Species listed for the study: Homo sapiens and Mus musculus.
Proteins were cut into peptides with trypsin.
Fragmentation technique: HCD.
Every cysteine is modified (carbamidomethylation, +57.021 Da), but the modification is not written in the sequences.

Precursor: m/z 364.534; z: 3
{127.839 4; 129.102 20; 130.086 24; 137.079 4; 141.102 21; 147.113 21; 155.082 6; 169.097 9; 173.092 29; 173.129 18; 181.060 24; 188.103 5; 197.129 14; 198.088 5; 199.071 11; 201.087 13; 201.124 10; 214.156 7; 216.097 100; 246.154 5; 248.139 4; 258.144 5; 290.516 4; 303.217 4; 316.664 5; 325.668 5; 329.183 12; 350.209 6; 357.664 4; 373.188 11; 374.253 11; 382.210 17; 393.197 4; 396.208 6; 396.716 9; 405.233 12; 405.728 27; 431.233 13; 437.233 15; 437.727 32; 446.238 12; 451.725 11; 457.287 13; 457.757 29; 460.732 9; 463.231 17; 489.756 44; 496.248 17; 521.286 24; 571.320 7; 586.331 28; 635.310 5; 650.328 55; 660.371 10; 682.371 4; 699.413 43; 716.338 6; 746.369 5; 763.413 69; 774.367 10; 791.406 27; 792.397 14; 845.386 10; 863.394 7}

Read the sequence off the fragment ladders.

The neutral mass calculated from the precursor m/z 364.534 and charge 3+ is 1090.580 Da.

Stepping through the y ions from the C-terminus, beginning from water plus a proton (19.018):
y1 147.113: +128.095 = K
y2 303.217: +156.104 = R
y3 374.253: +71.036 = A
y4 521.286: +147.033 = M(+15.99)
y5 650.328: +129.042 = E
y6 763.413: +113.085 = L/I
From the final y ion to the full peptide (MH+): 328.17 = a gap (residues unknown)

b ladder as read from the N-terminus, with a proton (1.007) as the base:
b2 201.124: +200.117 = possibly L/I + S, or T + V (order not shown)
b3 329.183: +128.059 = Q

Sequence with mass gaps: {200.117}QLEM[Oxidation]ARK. Mass does not tell L from I, so L stands for either.

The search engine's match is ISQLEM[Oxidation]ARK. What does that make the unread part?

200.117 = IS (calculated 200.116)
The peptide's calculated mass is 1090.580 Da.

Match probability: 99%
Explained peaks:
147.113,y1 +K
303.217,y2 +R
374.253,y3 +A
521.286,y4 +M[Oxidation]
650.328,y5 +E
325.668,y5²⁺
763.413,y6 +L
382.210,y6²⁺
446.238,y7²⁺ +Q
489.756,y8²⁺ +S
201.124,b2 +IS
329.183,b3 +Q
129.102,y1-H2O
130.086,y1-NH3
457.287,y4-CH4SO
586.331,y5-CH4SO
316.664,y5-H2O²⁺
699.413,y6-CH4SO
350.209,y6-CH4SO²⁺
437.233,y7-H2O²⁺
437.727,y7-NH3²⁺
457.757,y8-CH4SO²⁺
173.129,a2